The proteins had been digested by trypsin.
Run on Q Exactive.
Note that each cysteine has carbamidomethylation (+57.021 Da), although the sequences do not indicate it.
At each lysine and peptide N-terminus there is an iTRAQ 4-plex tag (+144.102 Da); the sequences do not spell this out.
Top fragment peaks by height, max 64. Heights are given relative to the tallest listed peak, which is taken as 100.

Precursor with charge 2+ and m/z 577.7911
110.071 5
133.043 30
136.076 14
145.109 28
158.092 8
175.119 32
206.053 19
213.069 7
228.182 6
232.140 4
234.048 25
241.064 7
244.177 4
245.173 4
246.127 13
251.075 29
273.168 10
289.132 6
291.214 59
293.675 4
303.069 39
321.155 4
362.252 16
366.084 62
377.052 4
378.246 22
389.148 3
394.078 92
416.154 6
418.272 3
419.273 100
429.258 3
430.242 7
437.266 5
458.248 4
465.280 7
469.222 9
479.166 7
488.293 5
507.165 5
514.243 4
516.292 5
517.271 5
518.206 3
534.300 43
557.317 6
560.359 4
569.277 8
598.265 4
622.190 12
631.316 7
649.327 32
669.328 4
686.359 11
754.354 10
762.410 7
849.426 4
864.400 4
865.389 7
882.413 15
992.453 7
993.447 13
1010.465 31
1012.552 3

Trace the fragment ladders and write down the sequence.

Neutral precursor mass: 1153.568 Da, from m/z 577.7911 at charge 2+.

Series: y; read from: C-terminus; start: water plus a proton (19.018):
y1 175.119: +156.101 = R
y3 469.222: +294.103 = maybe F + M(+15.99), or M + Y; order not shown
y4 598.265: +129.043 = E
y 754.354: +156.089 = maybe R, or G + V; order not shown
y 882.413: +128.059 = Q
Remainder from the last y ion to MH+: 272.16 = Q with the terminal +144.10

b series | from N-terminus | start H+ (1.007):
b1 273.168: +272.161 = Q with the terminal +144.10
b3 458.248: +185.080 = maybe A + N, or G + Q; order not shown
b4 557.317: +99.069 = V
b5 686.359: +129.042 = E
b6 849.426: +163.067 = Y
End of the b ladder to MH+ - H2O: 287.14 = maybe M + R, or T + W; order not shown

Given the precursor mass, the b ion at 458.248 and the y ion at 754.354 break bonds that are 57.02 apart: G
Given the precursor mass, the b ion at 849.426 and the y ion at 175.119 break bonds that are 131.04 apart: M

Peptide match QQGVEYMR; calc. mass 1153.567 Da.

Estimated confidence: almost certain, 99%
Identified fragments: 175.119 = y1, 469.222 = y3, 598.265 = y4, 754.354 = y6, 882.413 = y7, 273.168 = b1, 458.248 = b3, 557.317 = b4, 686.359 = b5, 849.426 = b6, 158.092 = y1-NH3, 289.132 = y2-NH3, 864.400 = y7-H2O, 865.389 = y7-NH3, 669.328 = b5-NH3, 245.173 = a1, 569.277 = precursor-NH3(2+), 136.076 = imm(Y), 145.109 = cleaved tag